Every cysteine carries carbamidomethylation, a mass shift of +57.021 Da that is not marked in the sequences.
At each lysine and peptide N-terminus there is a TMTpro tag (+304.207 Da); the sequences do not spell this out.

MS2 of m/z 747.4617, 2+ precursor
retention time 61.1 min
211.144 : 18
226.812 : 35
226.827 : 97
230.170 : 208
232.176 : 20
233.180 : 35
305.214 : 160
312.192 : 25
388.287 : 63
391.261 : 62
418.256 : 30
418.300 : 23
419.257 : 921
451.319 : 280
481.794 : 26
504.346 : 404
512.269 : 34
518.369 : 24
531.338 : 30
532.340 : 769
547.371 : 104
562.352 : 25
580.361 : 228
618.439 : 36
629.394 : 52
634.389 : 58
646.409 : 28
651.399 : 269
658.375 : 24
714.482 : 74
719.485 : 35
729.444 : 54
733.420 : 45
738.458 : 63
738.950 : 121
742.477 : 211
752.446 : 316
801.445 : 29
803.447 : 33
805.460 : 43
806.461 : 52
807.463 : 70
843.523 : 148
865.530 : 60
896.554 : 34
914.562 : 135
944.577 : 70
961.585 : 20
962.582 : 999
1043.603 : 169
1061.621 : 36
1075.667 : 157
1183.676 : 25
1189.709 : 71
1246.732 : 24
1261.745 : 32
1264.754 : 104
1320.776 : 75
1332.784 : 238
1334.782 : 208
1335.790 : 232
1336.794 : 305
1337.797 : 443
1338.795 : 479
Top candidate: NLPLTAEK, 0.99
Chemical formula: C55[13C]14H118N12[15N]4O19; Calculated monoisotopic mass: 1492.9110 Da; Precursor mass error: -1.5 ppm; Cleavages seen: 7 of 7; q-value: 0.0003; From protein: Uncharacterized protein (Bd3355, Q6MI24); Location: 140-147; Protein's organism: Bdellovibrio bacteriovorus; Measured neutral mass: 1492.909 Da; Residues the ladder does not order: none
Fragment assignments:
451.319 → y1
580.361 → y2
651.399 → y3
752.446 → y4
865.530 → y5
962.582 → y6
481.794 → y6^2
1075.667 → y7
419.257 → b1
532.340 → b2
629.394 → b3
742.477 → b4
843.523 → b5
914.562 → b6
1043.603 → b7
562.352 → y2-H2O
944.577 → y6-H2O
896.554 → b6-H2O
391.261 → a1
504.346 → a2
714.482 → a4
738.458 → p-H2O^2
738.950 → p-NH3^2
211.144 → internal LP
312.192 → internal PLT
512.269 → internal PLTAE
305.214 → tag ion

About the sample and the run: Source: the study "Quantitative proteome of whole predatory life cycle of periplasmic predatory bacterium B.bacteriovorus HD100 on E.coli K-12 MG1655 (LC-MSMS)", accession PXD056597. In terms of species, the sample is from Bdellovibrio bacteriovorus HD100. Experimental condition: strain: HD100 and K-12 MG1655; material: cell pellet; genotype: wild type; medium: Ca/HEPES buffer. The digest was prepared with trypsin. Acquired on Orbitrap Fusion Lumos.